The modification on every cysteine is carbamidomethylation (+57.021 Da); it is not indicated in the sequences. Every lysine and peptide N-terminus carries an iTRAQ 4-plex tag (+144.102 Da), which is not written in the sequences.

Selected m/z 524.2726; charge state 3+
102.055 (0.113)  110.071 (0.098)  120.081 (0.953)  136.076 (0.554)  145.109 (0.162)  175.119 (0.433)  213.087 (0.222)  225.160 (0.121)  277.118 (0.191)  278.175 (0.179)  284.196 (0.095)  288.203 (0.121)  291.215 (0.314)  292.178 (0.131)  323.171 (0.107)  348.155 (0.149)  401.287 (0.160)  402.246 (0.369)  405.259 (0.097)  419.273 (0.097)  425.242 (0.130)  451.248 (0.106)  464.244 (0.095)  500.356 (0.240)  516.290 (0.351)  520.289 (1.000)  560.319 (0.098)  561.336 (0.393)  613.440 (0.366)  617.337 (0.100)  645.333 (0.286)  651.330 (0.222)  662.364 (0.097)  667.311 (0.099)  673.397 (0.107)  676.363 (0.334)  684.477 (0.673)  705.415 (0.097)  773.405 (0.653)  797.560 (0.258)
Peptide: FIDMFPDSSLVR
Certainty: 99%
Calculated mass: 1569.7983 Da
Share of listed intensity explained: 38%
Backbone bonds with an ion: 7 of 11
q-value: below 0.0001
Source protein: ATP-dependent RNA helicase SUPV3L1, mitochondrial (Supv3l1, Q80YD1)
Protein positions: 645-656
Order taken from the database: F5-P6, S8-V11
Peak labels:
102.055 (0.113) [none]  110.071 (0.098) [none]  120.081 (0.953) [imm F]  136.076 (0.554) [none]  145.109 (0.162) [tag ion]  175.119 (0.433) [y1+]  213.087 (0.222) [internal PD]  225.160 (0.121) [none]  277.118 (0.191) [none]  278.175 (0.179) [none]  284.196 (0.095) [none]  288.203 (0.121) [none]  291.215 (0.314) [none]  292.178 (0.131) [b1+]  323.171 (0.107) [none]  348.155 (0.149) [none]  401.287 (0.160) [none]  402.246 (0.369) [none]  405.259 (0.097) [b2+]  419.273 (0.097) [none]  425.242 (0.130) [none]  451.248 (0.106) [none]  464.244 (0.095) [none]  500.356 (0.240) [none]  516.290 (0.351) [none]  520.289 (1.000) [b3+]  560.319 (0.098) [none]  561.336 (0.393) [y5+]  613.440 (0.366) [none]  617.337 (0.100) [none]  645.333 (0.286) [none]  651.330 (0.222) [b4+]  662.364 (0.097) [none]  667.311 (0.099) [none]  673.397 (0.107) [none]  676.363 (0.334) [y6+]  684.477 (0.673) [none]  705.415 (0.097) [none]  773.405 (0.653) [none]  797.560 (0.258) [none]

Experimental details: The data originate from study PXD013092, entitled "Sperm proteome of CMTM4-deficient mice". Source species: Mus musculus. Protein digestion was performed with trypsin. The instrument in this experiment was Q Exactive.